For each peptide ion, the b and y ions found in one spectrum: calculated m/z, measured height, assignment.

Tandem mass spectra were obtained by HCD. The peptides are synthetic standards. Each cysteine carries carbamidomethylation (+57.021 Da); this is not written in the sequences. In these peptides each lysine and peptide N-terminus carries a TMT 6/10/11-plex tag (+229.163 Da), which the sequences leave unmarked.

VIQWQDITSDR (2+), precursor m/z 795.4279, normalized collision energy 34
BEGIN PEAKS
1. 175.119 (rel. 83.98) "y1"
2. 290.146 (rel. 5.00) "y2"
3. 329.239 (rel. 100.00) "b1"
4. 377.178 (rel. 8.00) "y3"
5. 442.323 (rel. 58.01) "b2"
6. 478.226 (rel. 14.00) "y4"
7. 570.381 (rel. 58.01) "b3"
8. 591.310 (rel. 93.99) "y5"
9. 706.337 (rel. 13.00) "y6"
10. 756.461 (rel. 18.99) "b4"
11. 834.395 (rel. 13.00) "y7"
12. 884.519 (rel. 15.00) "b5"
13. 999.546 (rel. 62.01) "b6"
14. 1020.474 (rel. 20.00) "y8"
15. 1112.630 (rel. 10.00) "b7"
16. 1148.533 (rel. 18.99) "y9"
17. 1213.678 (rel. 7.00) "b8"
18. 1261.617 (rel. 34.01) "y10"
19. 1415.737 (rel. 13.00) "b10"
END PEAKS

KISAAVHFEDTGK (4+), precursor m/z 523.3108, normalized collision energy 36
BEGIN PEAKS
1. 294.218 (rel. 1.67) "b1^2"
2. 376.276 (rel. 8.33) "y1"
3. 389.253 (rel. 18.33) "b7^3"
4. 394.276 (rel. 3.33) "b3^2"
5. 429.794 (rel. 10.00) "b4^2"
6. 433.297 (rel. 21.67) "y2"
7. 438.276 (rel. 3.33) "b8^3"
8. 465.313 (rel. 61.67) "b5^2"
9. 481.290 (rel. 8.33) "b9^3"
10. 514.847 (rel. 100.00) "b6^2"
11. 519.633 (rel. 11.66) "b10^3"
12. 531.775 (rel. 3.33) "y7^2"
13. 534.345 (rel. 23.33) "y3"
14. 583.377 (rel. 18.33) "b7^2"
15. 649.372 (rel. 30.00) "y4"
16. 778.414 (rel. 23.33) "y5"
17. 925.483 (rel. 11.66) "y6"
18. 929.618 (rel. 8.33) "b5"
19. 1028.687 (rel. 10.00) "b6"
END PEAKS

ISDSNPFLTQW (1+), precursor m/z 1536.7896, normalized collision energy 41
BEGIN PEAKS
1. 343.254 (rel. 37.99) "b1"
2. 430.286 (rel. 17.00) "b2"
3. 545.313 (rel. 100.00) "b3"
4. 632.345 (rel. 35.01) "b4"
5. 746.388 (rel. 54.98) "b5"
6. 843.441 (rel. 13.00) "b6"
7. 990.509 (rel. 6.00) "b7"
END PEAKS

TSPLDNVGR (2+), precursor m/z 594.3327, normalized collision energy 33
BEGIN PEAKS
1. 175.119 (rel. 22.00) "y1"
2. 232.140 (rel. 5.00) "y2"
3. 331.218 (rel. 25.00) "b1"
4. 385.711 (rel. 1.00) "y7^2"
5. 418.250 (rel. 26.00) "b2"
6. 445.252 (rel. 100.00) "y4"
7. 560.279 (rel. 3.00) "y5"
8. 628.387 (rel. 13.00) "b4"
9. 743.414 (rel. 74.02) "b5"
10. 770.416 (rel. 21.00) "y7"
11. 857.448 (rel. 40.99) "y8"
12. 956.525 (rel. 7.00) "b7"
13. 1013.547 (rel. 10.00) "b8"
END PEAKS

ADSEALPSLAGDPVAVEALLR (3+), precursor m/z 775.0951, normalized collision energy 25
BEGIN PEAKS
1. 175.119 (rel. 2.00) "y1"
2. 288.203 (rel. 2.00) "y2"
3. 472.324 (rel. 3.00) "y4"
4. 484.300 (rel. 21.00) "y9^2"
5. 541.814 (rel. 2.00) "y10^2"
6. 601.367 (rel. 6.00) "y5"
7. 632.309 (rel. 3.00) "b4"
8. 662.385 (rel. 3.00) "y13^2"
9. 700.435 (rel. 5.00) "y6"
10. 703.346 (rel. 24.00) "b5"
11. 754.428 (rel. 28.00) "y15^2"
12. 771.472 (rel. 11.00) "y7"
13. 816.430 (rel. 100.00) "b6"
14. 870.541 (rel. 4.00) "y8"
15. 967.594 (rel. 48.00) "y9"
16. 1000.515 (rel. 8.00) "b8"
17. 1082.620 (rel. 12.00) "y10"
18. 1113.599 (rel. 4.00) "b9"
19. 1139.642 (rel. 39.99) "y11"
20. 1184.636 (rel. 2.00) "b10"
21. 1210.679 (rel. 18.01) "y12"
22. 1241.657 (rel. 3.00) "b11"
23. 1323.763 (rel. 2.00) "y13"
24. 1356.684 (rel. 12.00) "b12"
25. 1410.795 (rel. 2.00) "y14"
26. 1507.848 (rel. 4.00) "y15"
END PEAKS

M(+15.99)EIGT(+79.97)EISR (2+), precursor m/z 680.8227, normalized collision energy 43
BEGIN PEAKS
1. 175.119 (rel. 100.00) "y1"
2. 262.151 (rel. 28.00) "y2"
3. 375.235 (rel. 50.00) "y3"
4. 377.206 (rel. 10.00) "b1"
5. 504.278 (rel. 18.99) "y4"
6. 506.248 (rel. 11.00) "b2"
7. 619.332 (rel. 6.00) "b3"
END PEAKS

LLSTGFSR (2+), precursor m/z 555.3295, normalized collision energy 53
BEGIN PEAKS
1. 175.119 (rel. 91.02) "y1"
2. 262.151 (rel. 14.00) "y2"
3. 343.254 (rel. 100.00) "b1"
4. 409.219 (rel. 3.00) "y3"
5. 456.338 (rel. 39.99) "b2"
6. 466.241 (rel. 6.00) "y4"
7. 543.370 (rel. 23.00) "b3"
8. 567.289 (rel. 4.00) "y5"
9. 644.418 (rel. 9.00) "b4"
10. 654.321 (rel. 6.00) "y6"
11. 701.440 (rel. 11.00) "b5"
12. 767.405 (rel. 4.00) "y7"
END PEAKS